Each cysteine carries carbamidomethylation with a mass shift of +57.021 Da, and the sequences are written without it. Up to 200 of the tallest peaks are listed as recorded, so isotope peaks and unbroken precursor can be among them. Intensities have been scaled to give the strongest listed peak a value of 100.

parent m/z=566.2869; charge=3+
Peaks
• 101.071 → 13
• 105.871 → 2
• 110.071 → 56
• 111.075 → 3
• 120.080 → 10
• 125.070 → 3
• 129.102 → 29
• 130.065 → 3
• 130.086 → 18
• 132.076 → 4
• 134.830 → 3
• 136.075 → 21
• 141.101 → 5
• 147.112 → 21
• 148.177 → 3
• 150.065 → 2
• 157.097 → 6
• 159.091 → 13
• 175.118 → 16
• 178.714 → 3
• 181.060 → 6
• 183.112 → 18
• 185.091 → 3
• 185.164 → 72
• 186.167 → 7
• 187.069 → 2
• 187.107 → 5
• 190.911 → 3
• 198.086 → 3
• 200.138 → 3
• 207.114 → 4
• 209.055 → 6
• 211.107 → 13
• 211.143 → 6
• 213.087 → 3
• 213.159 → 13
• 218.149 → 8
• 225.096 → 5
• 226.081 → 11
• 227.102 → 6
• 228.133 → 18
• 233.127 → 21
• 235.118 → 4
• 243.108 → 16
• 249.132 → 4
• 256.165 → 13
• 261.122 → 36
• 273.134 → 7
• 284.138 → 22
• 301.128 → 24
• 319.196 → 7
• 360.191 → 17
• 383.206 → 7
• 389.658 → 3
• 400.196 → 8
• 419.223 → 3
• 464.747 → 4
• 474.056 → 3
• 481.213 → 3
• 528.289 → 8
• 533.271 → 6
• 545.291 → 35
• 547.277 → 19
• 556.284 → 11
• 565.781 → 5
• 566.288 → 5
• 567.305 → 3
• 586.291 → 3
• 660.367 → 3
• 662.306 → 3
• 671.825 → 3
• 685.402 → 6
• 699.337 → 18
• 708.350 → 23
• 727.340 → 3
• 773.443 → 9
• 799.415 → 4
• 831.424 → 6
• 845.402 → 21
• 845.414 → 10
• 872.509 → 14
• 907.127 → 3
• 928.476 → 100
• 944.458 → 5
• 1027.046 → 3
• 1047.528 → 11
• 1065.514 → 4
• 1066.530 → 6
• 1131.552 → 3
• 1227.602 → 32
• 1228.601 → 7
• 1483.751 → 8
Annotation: [(147.112, "y1"), (218.149, "y2"), (319.196, "y3"), (545.291, "y5"), (708.350, "y6"), (845.414, "y7"), (1227.602, "y10"), (228.133, "b2"), (129.102, "y1-H2O"), (130.086, "y1-NH3"), (211.107, "b2-NH3"), (200.138, "a2"), (566.288, "parent^3"), (383.206, "int(PWV)"), (400.196, "int(VHY)"), (101.071, "imm Q"), (110.071, "imm H"), (136.075, "imm Y"), (159.091, "imm W"), (111.075, "imm H iso1"), (1228.601, "y10 iso1")]
Peptide call: LNQNPWVHYPETAK (99%)
Chemical formula: C78H113N21O22 | Error: +1.2 ppm | Bond coverage: 8 of 13 | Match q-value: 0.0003 | Residues whose order the peaks leave open: L1-N2, Q3-N4, P5-V7, P10-E11

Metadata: Peptides were generated by digestion with trypsin. Spectrometer: Q Exactive. Charge deconvolution was applied to those fragments whose charge was readable.